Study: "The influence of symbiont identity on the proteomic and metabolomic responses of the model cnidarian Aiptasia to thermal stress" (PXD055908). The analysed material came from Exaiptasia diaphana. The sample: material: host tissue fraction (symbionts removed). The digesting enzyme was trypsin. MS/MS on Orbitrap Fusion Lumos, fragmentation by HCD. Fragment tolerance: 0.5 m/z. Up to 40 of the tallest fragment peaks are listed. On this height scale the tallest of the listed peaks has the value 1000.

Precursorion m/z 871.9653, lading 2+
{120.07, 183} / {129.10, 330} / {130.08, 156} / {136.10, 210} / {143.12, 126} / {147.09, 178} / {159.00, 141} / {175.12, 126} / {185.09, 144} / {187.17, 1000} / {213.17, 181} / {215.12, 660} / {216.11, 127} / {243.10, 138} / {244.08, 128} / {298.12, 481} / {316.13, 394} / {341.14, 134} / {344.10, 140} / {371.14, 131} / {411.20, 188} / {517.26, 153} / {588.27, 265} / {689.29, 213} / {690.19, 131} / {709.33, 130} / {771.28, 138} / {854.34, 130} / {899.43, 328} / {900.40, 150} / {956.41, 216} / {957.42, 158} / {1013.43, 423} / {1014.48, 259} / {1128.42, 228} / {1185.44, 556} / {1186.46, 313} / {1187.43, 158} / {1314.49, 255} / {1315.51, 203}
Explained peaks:
mz,ion
129.10,y1-18
147.09,y1
187.17,a2
215.12,b2
243.10,y2-17
298.12,b3-18
316.13,b3
371.14,y3-18
411.20,b4-18
517.26,y4
588.27,y5
689.29,y6
899.43,y8
900.40,y8 isotope
956.41,y9
957.42,y9 isotope
1013.43,y10
1014.48,y10 isotope
1128.42,y11
1185.44,y12
1186.46,y12 isotope
1314.49,y13
1315.51,y13 isotope
Best candidate: TITIEGDGGPLTAQELK - near certain, 99%
Mods: none
Theoretical neutral mass: 1741.9098 Da
Error: +3.6 ppm
Bonds covered: 12 of 16
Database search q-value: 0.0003
Residues the ladder does not order: T1-I2, P10-L11, Q14-L16